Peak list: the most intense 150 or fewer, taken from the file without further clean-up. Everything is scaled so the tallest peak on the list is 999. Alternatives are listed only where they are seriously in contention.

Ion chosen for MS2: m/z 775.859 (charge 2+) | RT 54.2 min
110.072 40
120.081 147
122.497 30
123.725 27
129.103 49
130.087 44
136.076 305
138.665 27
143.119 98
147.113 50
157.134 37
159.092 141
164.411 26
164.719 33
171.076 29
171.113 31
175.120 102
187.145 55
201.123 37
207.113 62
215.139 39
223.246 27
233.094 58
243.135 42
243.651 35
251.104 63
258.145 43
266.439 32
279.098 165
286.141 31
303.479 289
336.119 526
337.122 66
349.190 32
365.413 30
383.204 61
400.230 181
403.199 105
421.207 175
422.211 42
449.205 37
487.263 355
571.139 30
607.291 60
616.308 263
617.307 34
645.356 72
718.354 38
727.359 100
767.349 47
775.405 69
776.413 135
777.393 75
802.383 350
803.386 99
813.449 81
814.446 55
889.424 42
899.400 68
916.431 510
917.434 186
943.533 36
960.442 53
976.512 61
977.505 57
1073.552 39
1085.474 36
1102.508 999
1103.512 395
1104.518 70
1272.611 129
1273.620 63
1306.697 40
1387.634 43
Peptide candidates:
1. YDGIWNWESPQR (99%)
Mods: none; Calculated monoisotopic mass: 1549.6950 Da; Explained intensity: 70%; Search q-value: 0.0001; Observed mass: 1549.703 Da; Residues whose order the peaks leave open: P10-Q11
Peak annotations: [(175.120, "y1"), (400.230, "y3"), (487.263, "y4"), (616.308, "y5"), (802.383, "y6"), (916.431, "y7"), (1102.508, "y8"), (1272.611, "y10"), (1387.634, "y11"), (279.098, "b2"), (336.119, "b3"), (449.205, "b4"), (383.204, "y3-NH3"), (899.400, "y7-NH3"), (1085.474, "y8-NH3"), (251.104, "a2"), (421.207, "a4"), (767.349, "prec-NH3++"), (143.119, "GI-CO internal"), (171.113, "GI internal"), (286.141, "DGI internal"), (136.076, "Imm-Y"), (159.092, "Imm-W"), (337.122, "b3 iso1"), (422.211, "a4 iso1"), (617.307, "y5 iso1"), (803.386, "y6 iso1"), (917.434, "y7 iso1"), (1103.512, "y8 iso1"), (1104.518, "y8 iso2"), (1273.620, "y10 iso1")]

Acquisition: Sample origin: Drosophila melanogaster. The digestion used trypsin. The instrument was Q Exactive HF, and the fragmentation method was HCD.